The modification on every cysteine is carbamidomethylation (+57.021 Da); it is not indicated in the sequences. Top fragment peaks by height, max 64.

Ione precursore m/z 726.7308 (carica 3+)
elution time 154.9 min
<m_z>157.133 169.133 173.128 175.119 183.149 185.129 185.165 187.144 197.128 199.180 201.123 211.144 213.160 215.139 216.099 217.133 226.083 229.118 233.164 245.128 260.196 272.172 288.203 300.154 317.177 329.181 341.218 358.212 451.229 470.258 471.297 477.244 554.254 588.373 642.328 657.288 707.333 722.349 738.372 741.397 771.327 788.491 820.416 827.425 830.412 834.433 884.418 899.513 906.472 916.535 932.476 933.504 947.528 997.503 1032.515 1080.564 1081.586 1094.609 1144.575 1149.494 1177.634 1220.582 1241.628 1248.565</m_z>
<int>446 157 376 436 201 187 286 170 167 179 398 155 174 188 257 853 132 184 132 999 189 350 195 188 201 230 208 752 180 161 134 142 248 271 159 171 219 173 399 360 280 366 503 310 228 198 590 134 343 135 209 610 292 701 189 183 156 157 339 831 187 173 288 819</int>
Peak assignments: {"y2+ +LK": 260.196, "y3++ +L": 187.144, "y5+ +TN": 588.373, "y7+ +SI": 788.491, "y8+ +Q": 916.535, "b2+ +AI": 185.129, "b3+ +D": 300.154, "b7+": 738.372, "b9+ +PA": 906.472, "y8-NH3+": 899.513, "a2+": 157.133}
Possible identities:
1. AIDLSHTPALNEQSITNLLK (probable, 90%)
Modifications: none
Formula: C95H160N26O32
Calculated mass: 2177.1692 Da
Explained intensity: 15%
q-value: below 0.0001
Order not shown by the fragments: A1-I2, L4-T7, P8-A9, L10-E12, S14-I15, T16-N17, L19-K20

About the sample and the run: Sample origin: Schistosoma mansoni. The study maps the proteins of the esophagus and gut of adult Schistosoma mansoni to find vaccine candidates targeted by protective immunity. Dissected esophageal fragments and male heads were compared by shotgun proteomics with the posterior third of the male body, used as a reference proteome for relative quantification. Conditions of this sample: material: male head; time: adult, 45 days after mouse infection; sex: male. Proteins were digested with trypsin.